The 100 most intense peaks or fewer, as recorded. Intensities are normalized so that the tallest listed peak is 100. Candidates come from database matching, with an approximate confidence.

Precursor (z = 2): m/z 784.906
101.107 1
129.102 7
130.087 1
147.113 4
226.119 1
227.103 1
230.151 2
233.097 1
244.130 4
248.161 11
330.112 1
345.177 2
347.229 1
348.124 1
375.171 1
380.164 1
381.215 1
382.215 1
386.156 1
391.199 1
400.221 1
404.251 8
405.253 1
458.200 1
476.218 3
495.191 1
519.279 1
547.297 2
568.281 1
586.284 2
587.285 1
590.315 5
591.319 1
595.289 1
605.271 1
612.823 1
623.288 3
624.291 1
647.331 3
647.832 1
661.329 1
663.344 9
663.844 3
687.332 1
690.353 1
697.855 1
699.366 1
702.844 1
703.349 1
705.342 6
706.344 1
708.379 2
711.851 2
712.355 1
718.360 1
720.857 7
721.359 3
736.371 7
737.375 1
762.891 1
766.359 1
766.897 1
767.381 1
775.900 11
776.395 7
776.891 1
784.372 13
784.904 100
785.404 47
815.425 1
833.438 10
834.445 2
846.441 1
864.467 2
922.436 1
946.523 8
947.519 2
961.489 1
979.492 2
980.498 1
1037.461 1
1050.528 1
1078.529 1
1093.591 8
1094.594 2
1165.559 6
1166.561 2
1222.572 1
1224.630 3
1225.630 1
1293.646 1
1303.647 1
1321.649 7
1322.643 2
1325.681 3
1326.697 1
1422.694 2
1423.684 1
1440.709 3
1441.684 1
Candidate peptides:
1. KDTMFIKDADGVTK (confidence 0.99)
Modified residues: none
Formula: C68H113N17O23S
Monoisotopic mass: 1567.7916 Da
Backbone bonds with an ion: 13 of 13
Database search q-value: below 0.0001
From protein: Phosphoenolpyruvate synthase (ppsA, Q6LY97)
Position in protein: 248-261
Order not fixed by the main ion series: none
Assigned peaks: 101.107 (a1), 129.102 (y1-H2O), 130.087 (y1-NH3), 147.113 (y1), 226.119 (b2-H2O), 227.103 (b2-NH3), 230.151 (y2-H2O), 233.097 (internal TM), 244.130 (b2), 248.161 (y2), 330.112 (internal DTM-H2O), 345.177 (b3), 347.229 (y3), 348.124 (internal DTM), 380.164 (internal TMF), 404.251 (y4), 405.253 (y4 isotope), 476.218 (b4), 495.191 (internal DTMF), 519.279 (y5), 547.297 (y10++), 590.315 (y6), 591.319 (y6 isotope), 595.289 (a5), 605.271 (b5-H2O), 612.823 (y11++), 623.288 (b5), 624.291 (b5 isotope), 661.329 (b12++), 663.344 (y12++), 663.844 (y12++ isotope), 687.332 (y7-H2O), 702.844 (b13-H2O++), 703.349 (b13-H2O++ isotope), 705.342 (y7), 706.344 (y7 isotope), 708.379 (a6), 711.851 (b13++), 712.355 (b13++ isotope), 718.360 (b6-H2O), 720.857 (y13++), 721.359 (y13++ isotope), 736.371 (b6), 737.375 (b6 isotope), 775.900 (parent-H2O++), 776.395 (parent-H2O++ isotope), 776.891 (parent-H2O++ 2nd isotope), 784.904 (parent++), 785.404 (parent++ isotope), 815.425 (y8-H2O), 833.438 (y8), 834.445 (y8 isotope), 864.467 (b7), 946.523 (y9), 947.519 (y9 isotope), 961.489 (b8-H2O), 979.492 (b8), 980.498 (b8 isotope), 1050.528 (b9), 1093.591 (y10), 1094.594 (y10 isotope), 1165.559 (b10), 1166.561 (b10 isotope), 1222.572 (b11), 1224.630 (y11), 1225.630 (y11 isotope), 1293.646 (a12), 1303.647 (b12-H2O), 1321.649 (b12), 1322.643 (b12 isotope), 1325.681 (y12), 1422.694 (b13), 1440.709 (y13)

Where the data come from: The study's record names Nitratidesulfovibrio vulgaris str. Hildenborough and Methanococcus maripaludis S2. Digestion enzyme: trypsin. Instrument: Orbitrap Exploris 480; fragmentation: HCD.